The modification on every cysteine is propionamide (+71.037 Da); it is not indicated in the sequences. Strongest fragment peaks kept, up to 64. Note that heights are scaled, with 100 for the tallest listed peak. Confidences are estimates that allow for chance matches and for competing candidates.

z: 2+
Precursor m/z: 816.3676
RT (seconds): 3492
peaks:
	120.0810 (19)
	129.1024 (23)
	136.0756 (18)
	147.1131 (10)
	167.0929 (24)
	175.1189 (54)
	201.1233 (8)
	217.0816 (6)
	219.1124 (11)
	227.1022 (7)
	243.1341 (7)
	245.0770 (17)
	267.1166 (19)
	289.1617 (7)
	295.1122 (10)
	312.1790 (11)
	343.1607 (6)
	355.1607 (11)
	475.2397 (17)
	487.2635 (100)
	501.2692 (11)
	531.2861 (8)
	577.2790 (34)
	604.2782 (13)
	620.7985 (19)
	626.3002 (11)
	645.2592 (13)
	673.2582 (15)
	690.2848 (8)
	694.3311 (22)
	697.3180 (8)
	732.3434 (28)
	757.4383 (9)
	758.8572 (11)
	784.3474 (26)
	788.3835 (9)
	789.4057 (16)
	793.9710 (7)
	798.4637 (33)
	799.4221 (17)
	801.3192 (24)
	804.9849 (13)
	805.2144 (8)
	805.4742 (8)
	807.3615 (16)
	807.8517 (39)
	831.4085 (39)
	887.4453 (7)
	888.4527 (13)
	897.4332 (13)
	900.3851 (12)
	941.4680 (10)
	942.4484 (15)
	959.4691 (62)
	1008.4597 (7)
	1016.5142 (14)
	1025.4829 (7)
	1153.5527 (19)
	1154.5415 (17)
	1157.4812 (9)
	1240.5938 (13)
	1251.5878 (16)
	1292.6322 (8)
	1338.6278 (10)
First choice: no reliable match
Precursor neutral mass: 1630.721 Da

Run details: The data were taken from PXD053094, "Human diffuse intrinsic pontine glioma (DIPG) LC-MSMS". This sample is of Homo sapiens origin. Sample details: material: anti-Flag immunoprecipitate from whole-cell lysate; extract: Flag affinity pull-down, SDS-PAGE gel bands. Enzyme used for proteolysis: trypsin. Recorded with HCD fragmentation (instrument: Q Exactive HF).